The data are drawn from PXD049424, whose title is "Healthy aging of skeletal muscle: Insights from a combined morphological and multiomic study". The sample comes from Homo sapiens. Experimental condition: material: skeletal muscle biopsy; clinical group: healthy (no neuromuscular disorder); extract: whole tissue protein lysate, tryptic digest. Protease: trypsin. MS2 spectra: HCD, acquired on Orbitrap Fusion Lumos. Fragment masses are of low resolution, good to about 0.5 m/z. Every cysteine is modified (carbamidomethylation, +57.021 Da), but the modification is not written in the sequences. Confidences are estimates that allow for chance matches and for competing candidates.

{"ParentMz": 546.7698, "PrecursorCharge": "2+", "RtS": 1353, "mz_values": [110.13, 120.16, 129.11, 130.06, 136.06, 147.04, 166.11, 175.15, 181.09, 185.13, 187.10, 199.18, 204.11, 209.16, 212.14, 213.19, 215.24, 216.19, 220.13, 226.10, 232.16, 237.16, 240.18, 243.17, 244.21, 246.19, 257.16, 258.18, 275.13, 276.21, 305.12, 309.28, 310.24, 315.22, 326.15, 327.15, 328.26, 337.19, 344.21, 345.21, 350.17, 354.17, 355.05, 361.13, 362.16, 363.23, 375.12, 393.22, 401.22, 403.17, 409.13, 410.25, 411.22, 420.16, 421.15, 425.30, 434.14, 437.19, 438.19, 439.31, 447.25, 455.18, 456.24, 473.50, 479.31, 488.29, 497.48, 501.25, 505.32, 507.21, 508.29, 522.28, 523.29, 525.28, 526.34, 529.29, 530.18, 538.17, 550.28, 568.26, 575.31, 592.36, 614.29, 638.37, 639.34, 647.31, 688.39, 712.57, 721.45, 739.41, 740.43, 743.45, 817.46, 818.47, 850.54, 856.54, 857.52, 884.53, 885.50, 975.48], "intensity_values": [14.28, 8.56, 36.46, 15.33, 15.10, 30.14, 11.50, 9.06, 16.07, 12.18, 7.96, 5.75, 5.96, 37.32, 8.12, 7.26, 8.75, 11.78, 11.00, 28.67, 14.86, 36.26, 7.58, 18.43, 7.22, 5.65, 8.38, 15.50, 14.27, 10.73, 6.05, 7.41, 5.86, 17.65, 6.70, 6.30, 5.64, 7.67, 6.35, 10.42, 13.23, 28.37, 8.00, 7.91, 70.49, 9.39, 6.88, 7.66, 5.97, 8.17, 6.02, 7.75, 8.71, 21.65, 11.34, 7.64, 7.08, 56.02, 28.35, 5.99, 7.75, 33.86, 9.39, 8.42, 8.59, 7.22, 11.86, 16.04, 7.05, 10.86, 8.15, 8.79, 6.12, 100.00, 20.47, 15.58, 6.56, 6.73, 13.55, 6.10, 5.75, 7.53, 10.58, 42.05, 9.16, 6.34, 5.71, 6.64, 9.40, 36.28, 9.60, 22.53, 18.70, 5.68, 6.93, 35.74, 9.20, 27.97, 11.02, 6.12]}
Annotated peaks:
y1 147.04
y2 275.13
y3 362.16
y4 525.28
y5 638.37
y6 739.41
b2 226.10
b3 354.17
b4 455.18
b5 568.26
y1-H2O 129.11
y2-H2O 257.16
y2-NH3 258.18
y3-H2O 344.21
y3-NH3 345.21
y6-H2O 721.45
b2-NH3 209.16
b3-NH3 337.19
b4-H2O 437.19
b5-H2O 550.28
a3 326.15
imm(Y) 136.06
b3 isotope 355.05
y3 isotope 363.23
b4 isotope 456.24
y4 isotope 526.34
y5 isotope 639.34
y6 isotope 740.43
Best match: (pyro)-QNQTLYSQK
Probability correct: 0.99
Molecular formula: C47H73N13O17
Theoretical neutral mass: 1091.5247 Da
Precursor mass error: +0.3 ppm
Intensity explained: 47%
Organism: Homo sapiens
Precursor neutral mass: 1091.525 Da
Residues whose order the peaks leave open: Q1-N2